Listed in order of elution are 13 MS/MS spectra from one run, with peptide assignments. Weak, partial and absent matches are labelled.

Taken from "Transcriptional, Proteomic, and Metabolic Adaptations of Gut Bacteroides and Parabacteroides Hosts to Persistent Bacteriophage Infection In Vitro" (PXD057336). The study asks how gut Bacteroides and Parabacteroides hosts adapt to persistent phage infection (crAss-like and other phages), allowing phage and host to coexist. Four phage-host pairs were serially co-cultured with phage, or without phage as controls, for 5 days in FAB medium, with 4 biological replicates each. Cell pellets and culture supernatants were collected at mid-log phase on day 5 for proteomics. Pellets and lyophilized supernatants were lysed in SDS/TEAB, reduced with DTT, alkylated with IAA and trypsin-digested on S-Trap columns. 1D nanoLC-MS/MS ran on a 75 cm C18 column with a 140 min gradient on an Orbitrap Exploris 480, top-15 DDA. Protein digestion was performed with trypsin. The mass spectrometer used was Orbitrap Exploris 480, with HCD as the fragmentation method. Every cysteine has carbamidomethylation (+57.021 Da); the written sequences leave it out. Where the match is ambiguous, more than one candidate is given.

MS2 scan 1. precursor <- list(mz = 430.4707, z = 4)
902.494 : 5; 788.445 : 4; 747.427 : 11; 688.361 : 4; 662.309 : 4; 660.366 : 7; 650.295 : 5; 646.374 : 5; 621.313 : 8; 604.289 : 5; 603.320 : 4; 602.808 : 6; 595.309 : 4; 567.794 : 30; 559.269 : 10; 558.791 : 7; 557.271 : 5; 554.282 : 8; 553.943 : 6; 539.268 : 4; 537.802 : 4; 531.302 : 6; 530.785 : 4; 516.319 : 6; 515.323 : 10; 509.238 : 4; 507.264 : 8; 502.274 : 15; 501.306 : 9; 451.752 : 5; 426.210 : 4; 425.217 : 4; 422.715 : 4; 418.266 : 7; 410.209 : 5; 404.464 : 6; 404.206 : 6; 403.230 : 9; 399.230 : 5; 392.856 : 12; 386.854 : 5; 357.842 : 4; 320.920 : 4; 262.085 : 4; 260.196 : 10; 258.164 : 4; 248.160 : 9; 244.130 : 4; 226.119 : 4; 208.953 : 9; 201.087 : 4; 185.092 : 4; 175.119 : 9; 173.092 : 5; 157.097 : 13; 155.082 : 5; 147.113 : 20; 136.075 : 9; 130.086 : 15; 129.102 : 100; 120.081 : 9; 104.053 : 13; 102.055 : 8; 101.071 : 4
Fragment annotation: -
Top hit: no reliable match
Observed mass: 1717.854 Da

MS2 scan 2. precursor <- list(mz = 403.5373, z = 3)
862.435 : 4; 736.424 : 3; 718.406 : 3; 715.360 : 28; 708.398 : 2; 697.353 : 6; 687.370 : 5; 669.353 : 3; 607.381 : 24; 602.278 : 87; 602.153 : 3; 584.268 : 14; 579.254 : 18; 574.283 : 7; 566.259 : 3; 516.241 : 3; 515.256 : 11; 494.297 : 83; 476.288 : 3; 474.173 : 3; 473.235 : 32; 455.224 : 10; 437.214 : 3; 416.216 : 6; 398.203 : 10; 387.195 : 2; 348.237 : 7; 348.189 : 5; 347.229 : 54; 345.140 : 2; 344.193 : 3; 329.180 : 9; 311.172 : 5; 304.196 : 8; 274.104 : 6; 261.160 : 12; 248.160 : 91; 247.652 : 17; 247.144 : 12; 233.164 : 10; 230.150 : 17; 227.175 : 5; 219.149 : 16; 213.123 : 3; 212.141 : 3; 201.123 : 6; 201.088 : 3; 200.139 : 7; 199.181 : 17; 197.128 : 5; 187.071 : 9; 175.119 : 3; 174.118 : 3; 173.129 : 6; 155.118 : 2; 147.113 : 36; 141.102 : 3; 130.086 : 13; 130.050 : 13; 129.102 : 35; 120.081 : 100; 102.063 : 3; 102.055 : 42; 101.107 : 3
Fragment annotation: -
Top hit: unknown
Observed mass: 1207.590 Da
Several fragments fit a peptide of similar m/z: KAESGELFVTK (3+), giving y1 147.11, b2 200.14, y2 248.16, b3 329.18, y3 347.23, b4 416.22, b5 473.24, y4 494.30, b6 602.28, y5 607.38, b7 715.36, y6 736.42, b8 862.44

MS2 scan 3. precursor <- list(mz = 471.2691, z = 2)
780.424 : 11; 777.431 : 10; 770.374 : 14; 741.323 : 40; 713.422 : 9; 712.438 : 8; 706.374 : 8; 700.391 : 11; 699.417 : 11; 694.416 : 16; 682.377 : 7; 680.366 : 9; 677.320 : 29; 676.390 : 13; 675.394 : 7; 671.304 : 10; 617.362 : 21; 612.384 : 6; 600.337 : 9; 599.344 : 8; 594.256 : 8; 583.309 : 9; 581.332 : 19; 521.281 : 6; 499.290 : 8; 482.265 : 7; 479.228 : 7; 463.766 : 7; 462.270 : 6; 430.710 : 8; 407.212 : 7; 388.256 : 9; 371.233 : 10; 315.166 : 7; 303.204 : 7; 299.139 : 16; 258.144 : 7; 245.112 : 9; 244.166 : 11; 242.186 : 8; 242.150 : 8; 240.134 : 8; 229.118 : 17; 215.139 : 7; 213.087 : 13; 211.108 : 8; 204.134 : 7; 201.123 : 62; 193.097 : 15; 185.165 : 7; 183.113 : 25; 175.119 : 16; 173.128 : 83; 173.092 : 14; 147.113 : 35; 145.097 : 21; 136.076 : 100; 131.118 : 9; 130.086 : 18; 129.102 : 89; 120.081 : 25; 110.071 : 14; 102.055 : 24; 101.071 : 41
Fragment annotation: -
Top hit: unidentified
Observed mass: 940.524 Da

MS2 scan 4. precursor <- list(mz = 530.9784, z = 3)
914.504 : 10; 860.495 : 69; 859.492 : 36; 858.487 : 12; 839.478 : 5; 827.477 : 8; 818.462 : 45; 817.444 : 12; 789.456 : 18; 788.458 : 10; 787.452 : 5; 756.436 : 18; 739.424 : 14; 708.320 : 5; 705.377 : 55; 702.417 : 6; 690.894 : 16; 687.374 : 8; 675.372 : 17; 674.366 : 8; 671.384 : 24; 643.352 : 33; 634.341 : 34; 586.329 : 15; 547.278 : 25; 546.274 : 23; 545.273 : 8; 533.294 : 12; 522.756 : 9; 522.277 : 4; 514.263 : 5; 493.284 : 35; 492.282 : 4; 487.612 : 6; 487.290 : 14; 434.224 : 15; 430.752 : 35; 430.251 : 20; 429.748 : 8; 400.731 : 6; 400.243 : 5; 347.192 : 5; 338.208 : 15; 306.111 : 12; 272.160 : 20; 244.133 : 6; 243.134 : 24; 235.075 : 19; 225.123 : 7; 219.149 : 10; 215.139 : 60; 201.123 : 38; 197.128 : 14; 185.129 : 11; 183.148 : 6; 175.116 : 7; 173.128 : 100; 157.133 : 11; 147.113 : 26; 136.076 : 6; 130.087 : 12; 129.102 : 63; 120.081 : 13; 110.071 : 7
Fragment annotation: -
Top hit: unknown
Observed mass: 1589.913 Da
Several fragments fit a peptide of similar m/z: EIIATVSAEK (2+), giving y1 147.11, b2 243.13, y3 347.19, y4 434.22, y5 533.29, y6 634.34, y7 705.38, y8 818.46

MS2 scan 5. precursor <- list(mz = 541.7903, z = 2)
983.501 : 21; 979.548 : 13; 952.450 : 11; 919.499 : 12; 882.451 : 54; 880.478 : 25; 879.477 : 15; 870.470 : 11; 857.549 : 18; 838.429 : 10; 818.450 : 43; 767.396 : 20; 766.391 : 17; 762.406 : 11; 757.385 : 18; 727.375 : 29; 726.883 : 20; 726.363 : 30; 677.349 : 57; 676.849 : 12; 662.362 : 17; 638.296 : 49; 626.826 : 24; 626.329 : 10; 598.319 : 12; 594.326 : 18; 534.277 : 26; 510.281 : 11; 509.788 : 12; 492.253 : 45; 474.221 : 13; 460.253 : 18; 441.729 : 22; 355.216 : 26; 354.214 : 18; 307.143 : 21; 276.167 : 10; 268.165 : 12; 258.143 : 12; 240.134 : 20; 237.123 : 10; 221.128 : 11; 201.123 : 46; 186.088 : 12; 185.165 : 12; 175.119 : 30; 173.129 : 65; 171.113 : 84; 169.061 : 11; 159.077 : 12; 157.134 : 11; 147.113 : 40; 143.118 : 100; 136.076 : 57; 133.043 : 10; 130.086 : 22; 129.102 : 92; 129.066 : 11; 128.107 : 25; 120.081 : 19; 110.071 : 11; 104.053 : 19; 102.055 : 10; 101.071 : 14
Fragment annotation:
- y1, 147.11
- y6, 662.36
- y8, 882.45
- y8^2, 441.73
- y9, 983.50
- y9^2, 492.25
- b2, 201.12
- b3, 258.14
- y1-H2O, 129.10
- y1-NH3, 130.09
- b3-H2O, 240.13
- a2, 173.13
- Imm-Y, 136.08
Top hit: VTGYDSSIIK [more likely than not]
Observed mass: 1081.566 Da

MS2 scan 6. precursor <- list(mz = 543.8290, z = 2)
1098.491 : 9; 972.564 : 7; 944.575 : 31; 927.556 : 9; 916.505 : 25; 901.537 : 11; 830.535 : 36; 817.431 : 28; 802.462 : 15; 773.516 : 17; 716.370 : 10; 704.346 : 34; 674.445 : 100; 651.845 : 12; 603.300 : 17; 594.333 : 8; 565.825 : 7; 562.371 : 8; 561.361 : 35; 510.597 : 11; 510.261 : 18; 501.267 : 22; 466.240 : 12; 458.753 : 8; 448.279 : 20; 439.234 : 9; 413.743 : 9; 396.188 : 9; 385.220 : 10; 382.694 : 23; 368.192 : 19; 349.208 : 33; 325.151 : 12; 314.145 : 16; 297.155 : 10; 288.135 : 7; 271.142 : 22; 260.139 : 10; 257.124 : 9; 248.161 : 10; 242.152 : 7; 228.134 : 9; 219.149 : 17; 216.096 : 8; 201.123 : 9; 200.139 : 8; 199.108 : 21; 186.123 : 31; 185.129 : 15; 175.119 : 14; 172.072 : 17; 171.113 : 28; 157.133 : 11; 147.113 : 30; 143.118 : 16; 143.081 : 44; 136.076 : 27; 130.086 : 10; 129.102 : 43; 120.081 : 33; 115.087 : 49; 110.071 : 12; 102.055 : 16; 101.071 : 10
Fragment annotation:
- y1, 147.11
- y2, 248.16
- y3, 349.21
- y4, 448.28
- y5, 561.36
- y6, 674.45
- y7, 773.52
- y8, 830.54
- y9, 944.58
- b2, 143.08
- b3, 257.12
- b4, 314.15
- y1-H2O, 129.10
- y1-NH3, 130.09
- y9-NH3, 927.56
- b5-NH3, 396.19
- a2, 115.09
- int NGV, 271.14
Top hit: AANGVILVTTK [highly likely]; else AANGVIIVTTK [less likely]
Mass alone cannot separate the I and L versions.
Error: -0.9 ppm | Share of listed intensity explained: 43% | Observed mass: 1085.643 Da

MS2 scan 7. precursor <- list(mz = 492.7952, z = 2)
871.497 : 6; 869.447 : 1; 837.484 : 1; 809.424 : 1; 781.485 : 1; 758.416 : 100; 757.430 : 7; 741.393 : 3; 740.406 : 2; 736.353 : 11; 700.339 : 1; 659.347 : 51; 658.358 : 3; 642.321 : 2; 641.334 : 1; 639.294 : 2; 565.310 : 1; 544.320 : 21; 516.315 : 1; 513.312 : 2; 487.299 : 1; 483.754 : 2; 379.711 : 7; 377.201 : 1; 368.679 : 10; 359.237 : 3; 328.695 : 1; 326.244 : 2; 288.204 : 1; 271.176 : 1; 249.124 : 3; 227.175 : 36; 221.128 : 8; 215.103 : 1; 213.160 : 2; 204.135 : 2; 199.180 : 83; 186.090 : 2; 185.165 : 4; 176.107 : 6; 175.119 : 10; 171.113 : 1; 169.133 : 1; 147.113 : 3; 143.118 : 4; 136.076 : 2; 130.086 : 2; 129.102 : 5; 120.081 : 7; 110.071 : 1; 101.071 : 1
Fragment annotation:
- y1, 147.11
- y2, 204.14
- y5, 544.32
- y6, 659.35
- y7, 758.42
- y7^2, 379.71
- y8, 871.50
- b2, 227.18
- b3, 326.24
- y1-H2O, 129.10
- y1-NH3, 130.09
- y6-H2O, 641.33
- y6-NH3, 642.32
- y7-H2O, 740.41
- y7-NH3, 741.39
- a2, 199.18
- int LV-CO, 185.17
- int LV, 213.16
- int VD, 215.10
Top hit: ILVDRPSGK [highly likely]
Error: -0.5 ppm | Share of listed intensity explained: 77% | Observed mass: 983.576 Da

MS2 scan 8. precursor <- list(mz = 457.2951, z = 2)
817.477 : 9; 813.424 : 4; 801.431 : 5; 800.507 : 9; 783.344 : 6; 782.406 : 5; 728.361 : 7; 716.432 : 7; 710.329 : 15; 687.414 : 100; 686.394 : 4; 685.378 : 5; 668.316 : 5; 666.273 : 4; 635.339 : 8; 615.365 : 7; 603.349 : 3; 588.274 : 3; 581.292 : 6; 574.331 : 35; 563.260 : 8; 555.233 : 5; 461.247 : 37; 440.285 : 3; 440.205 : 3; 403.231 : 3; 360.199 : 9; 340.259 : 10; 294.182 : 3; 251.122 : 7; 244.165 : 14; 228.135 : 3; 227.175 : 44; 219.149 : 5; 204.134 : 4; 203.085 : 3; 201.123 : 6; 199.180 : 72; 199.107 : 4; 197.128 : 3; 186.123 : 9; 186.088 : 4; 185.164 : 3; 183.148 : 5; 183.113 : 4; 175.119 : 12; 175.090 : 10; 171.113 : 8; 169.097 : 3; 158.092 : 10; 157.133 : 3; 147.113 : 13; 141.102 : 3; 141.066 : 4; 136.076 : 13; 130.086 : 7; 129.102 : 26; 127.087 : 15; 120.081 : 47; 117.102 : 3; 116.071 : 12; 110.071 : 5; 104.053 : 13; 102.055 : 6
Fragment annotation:
- y1, 175.12
- y4, 360.20
- y5, 461.25
- y6, 574.33
- y7, 687.41
- b2, 227.18
- b3, 340.26
- y1-NH3, 158.09
- a2, 199.18
- int GGA, 186.09
Top hit: IILITGGAR [highly likely]
Error: -0.0 ppm | Share of listed intensity explained: 46% | Observed mass: 912.576 Da

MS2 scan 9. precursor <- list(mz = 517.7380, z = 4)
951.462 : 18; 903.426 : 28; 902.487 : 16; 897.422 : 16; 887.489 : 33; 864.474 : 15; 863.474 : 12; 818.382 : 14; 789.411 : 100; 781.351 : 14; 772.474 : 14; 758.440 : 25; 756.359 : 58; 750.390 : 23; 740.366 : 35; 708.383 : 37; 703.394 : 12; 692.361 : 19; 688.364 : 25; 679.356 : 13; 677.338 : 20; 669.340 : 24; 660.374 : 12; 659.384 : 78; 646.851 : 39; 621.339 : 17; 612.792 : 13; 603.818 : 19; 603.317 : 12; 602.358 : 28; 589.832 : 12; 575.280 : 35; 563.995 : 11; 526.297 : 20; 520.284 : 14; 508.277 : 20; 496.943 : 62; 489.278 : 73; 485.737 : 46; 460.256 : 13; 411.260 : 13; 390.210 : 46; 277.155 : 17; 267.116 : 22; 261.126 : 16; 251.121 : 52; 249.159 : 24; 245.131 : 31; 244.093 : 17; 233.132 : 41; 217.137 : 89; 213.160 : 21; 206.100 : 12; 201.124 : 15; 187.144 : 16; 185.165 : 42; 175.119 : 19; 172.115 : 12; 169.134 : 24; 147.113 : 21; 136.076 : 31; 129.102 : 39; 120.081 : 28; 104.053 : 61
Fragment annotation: -
Top hit: unassigned
Observed mass: 2066.923 Da
Several fragments fit a peptide of similar m/z: M(ox)INYKDLGLVNTR (3+), giving y1 175.12, b2 261.13, y3 390.21, y4 489.28, y5 602.36, y6 659.38, b6 781.35, y8 887.49, b8 951.46

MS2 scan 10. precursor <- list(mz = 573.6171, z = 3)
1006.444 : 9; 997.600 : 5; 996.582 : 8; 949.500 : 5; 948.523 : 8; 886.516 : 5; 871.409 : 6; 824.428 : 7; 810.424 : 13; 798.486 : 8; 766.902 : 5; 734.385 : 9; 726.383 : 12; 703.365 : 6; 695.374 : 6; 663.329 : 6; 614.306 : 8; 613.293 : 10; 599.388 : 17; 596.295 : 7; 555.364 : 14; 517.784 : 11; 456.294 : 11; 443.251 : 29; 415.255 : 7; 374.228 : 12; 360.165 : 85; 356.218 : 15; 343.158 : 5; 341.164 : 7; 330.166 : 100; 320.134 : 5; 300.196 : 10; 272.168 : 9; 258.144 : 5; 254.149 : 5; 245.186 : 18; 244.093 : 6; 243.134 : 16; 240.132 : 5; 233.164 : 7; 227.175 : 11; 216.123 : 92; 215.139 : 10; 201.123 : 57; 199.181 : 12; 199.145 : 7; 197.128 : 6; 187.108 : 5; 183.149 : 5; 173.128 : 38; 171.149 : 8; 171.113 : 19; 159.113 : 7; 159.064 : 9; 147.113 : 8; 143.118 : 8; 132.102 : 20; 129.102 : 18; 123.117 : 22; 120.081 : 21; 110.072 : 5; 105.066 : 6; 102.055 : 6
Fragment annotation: -
Top hit: no reliable match
Observed mass: 1717.829 Da

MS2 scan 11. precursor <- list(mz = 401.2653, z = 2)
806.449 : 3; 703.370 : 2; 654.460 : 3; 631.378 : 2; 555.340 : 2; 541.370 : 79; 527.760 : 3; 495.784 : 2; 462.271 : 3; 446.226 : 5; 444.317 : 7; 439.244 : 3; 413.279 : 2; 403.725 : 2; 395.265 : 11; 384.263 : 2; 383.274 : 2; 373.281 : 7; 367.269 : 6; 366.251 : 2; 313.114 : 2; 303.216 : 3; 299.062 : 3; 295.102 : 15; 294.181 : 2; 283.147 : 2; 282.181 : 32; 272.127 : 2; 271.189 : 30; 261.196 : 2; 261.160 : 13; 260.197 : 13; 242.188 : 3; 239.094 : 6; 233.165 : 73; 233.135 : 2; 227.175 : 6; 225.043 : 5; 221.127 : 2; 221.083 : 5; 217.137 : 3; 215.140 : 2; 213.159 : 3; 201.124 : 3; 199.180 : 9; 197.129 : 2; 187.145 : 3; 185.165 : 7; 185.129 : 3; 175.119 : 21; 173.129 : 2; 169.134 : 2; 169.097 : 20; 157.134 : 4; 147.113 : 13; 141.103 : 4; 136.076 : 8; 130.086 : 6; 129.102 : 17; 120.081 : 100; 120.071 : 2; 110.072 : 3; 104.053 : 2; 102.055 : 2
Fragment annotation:
- y1, 147.11
- y2, 260.20
- y3, 373.28
- y4, 444.32
- y5, 541.37
- y5^2, 271.19
- y6, 654.46
- b2, 261.16
- y1-H2O, 129.10
- y1-NH3, 130.09
- y2-H2O, 242.19
- a2, 233.17
- int PA-CO, 141.10
- int AI-CO, 157.13
- int PA, 169.10
- int AI, 185.13
- int IL-CO, 199.18
- int IL, 227.18
- int LPA, 282.18
- int LPAI, 395.27
- Imm-F, 120.08
Top hit: FLPAILK [highly likely]
Error: +0.0 ppm | Share of listed intensity explained: 74% | Observed mass: 800.516 Da

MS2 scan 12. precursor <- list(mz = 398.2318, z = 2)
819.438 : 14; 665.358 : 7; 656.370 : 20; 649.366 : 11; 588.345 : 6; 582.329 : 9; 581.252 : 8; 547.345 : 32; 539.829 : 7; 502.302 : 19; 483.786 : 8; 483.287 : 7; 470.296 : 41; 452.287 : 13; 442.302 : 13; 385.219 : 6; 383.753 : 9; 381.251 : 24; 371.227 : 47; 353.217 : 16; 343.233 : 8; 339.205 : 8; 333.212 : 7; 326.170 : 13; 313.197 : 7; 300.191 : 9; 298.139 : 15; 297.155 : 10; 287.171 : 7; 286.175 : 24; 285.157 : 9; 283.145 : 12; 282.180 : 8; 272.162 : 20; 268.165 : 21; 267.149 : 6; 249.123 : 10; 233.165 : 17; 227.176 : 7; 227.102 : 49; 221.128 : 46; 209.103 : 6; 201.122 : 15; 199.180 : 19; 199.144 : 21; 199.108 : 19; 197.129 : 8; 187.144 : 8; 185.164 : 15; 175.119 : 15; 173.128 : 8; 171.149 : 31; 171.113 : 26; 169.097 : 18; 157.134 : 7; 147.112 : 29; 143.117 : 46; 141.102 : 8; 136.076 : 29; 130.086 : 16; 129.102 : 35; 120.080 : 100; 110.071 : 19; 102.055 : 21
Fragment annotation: -
Top hit: unassigned
Observed mass: 794.449 Da

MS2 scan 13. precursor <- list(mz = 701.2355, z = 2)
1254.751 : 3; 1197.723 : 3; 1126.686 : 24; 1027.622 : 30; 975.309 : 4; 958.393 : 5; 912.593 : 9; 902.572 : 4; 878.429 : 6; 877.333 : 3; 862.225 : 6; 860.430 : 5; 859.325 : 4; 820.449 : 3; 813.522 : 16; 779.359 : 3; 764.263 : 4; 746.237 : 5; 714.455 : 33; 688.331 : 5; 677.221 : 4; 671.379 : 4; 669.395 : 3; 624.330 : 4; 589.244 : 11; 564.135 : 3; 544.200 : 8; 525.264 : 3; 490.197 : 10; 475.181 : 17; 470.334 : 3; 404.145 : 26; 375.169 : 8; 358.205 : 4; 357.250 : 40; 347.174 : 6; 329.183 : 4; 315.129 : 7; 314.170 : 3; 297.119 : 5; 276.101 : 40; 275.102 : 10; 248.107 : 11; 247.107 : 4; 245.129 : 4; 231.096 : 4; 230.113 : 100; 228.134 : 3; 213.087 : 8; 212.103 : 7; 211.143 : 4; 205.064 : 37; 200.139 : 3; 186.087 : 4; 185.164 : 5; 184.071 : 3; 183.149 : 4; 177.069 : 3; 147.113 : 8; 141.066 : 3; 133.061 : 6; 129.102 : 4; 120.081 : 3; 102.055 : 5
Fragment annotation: -
Top hit: unassigned
Observed mass: 1400.456 Da
Several fragments fit a peptide of similar m/z: M(ox)GAVDVVPFIPIK (2+), giving y1 147.11, b2 205.06, b3 276.10, y3 357.25, b4 375.17, y4 470.33, b5 490.20, b7 688.33, y6 714.46, y7 813.52, y8 912.59, y9 1027.62, y10 1126.69, y11 1197.72, y12 1254.75